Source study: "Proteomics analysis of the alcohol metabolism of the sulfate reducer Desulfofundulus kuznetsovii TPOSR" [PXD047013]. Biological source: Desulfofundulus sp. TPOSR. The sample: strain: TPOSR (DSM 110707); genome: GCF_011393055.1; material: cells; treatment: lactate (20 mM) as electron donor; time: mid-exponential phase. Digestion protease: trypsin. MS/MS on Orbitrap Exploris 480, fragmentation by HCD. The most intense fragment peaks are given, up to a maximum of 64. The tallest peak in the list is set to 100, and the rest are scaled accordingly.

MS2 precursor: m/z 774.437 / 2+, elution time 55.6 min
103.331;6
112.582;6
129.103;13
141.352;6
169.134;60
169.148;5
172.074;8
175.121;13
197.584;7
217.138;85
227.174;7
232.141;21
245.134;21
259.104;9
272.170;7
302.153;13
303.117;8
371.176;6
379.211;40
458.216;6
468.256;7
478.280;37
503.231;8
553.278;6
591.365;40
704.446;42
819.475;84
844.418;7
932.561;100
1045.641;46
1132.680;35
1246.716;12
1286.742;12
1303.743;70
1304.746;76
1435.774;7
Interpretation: LMGNSLLDIIVFGR - 0.99
Modified residues: none; Formula: C70H118N18O19S; Matched intensity: 82%; Cleavages seen: 12 of 13
Fragment ions: {"175.121": "y1", "232.141": "y2", "379.211": "y3", "478.280": "y4", "591.365": "y5", "704.446": "y6", "819.475": "y7", "932.561": "y8", "1045.641": "y9", "1132.680": "y10", "1246.716": "y11", "1303.743": "y12", "245.134": "b2", "302.153": "b3", "503.231": "b5", "844.418": "b8", "217.138": "a2", "172.074": "int(GN)", "259.104": "int(GNS)", "1304.746": "y12 isotope"}